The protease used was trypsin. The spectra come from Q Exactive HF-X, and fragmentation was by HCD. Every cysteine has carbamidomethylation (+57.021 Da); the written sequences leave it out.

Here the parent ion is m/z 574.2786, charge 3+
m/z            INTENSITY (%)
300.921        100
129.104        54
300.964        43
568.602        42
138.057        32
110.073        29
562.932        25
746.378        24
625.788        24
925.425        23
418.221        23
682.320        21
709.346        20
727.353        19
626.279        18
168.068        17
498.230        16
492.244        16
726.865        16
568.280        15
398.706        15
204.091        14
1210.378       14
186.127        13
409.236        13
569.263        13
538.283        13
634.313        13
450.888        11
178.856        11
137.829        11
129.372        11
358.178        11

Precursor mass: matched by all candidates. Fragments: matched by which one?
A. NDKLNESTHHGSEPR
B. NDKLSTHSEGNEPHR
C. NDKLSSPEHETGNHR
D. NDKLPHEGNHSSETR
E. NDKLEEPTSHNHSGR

B, i.e. NDKLSTHSEGNEPHR. Totals of matched b and y ions: 4 for A, 8 for B, 5 for C, 5 for D and 4 for E.

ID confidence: almost certain
Fragment annotation: y3 (409.236); y4 (538.283); y6 (709.346); y8 (925.425); y11^2+ (625.788); y13^2+ (746.378); b3 (358.178); b7^2+ (398.706); y5-H2O (634.313); b9-NH3^2+ (498.230); p-H2O^3+ (568.280); p-NH3^3+ (568.602); H immonium (110.073)